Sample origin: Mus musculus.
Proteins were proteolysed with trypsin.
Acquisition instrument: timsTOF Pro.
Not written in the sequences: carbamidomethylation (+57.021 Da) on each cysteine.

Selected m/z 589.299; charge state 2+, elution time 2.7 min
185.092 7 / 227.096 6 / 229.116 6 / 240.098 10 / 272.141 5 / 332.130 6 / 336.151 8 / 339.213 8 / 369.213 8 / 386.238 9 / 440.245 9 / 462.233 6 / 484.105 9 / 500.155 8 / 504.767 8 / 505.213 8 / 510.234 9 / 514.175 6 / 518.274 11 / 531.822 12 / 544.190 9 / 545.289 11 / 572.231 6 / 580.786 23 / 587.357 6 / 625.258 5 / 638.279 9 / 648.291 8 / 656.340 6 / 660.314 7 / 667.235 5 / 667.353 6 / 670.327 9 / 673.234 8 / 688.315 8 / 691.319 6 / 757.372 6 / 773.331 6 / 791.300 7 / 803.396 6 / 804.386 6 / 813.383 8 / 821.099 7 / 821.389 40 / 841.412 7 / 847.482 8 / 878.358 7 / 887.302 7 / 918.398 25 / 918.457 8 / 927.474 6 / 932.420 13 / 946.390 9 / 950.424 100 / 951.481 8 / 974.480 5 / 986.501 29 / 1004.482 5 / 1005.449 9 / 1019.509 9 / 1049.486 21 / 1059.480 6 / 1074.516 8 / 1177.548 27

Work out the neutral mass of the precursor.
1176.583 Da [(m/z − 1.00728) × 2].

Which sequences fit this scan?
KVETSDEEIK
ID confidence: 99%
Other candidates: -

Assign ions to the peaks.
* 440.245 = b4-H2O
* 518.274 = y4
* 545.289 = b5
* 580.786 = p-NH3²⁺
* 660.314 = b6
* 821.389 = y7
* 918.398 = b8
* 932.420 = y8-H2O
* 950.424 = y8
* 1049.486 = y9

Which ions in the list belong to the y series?
y4, y7, y8 and y9.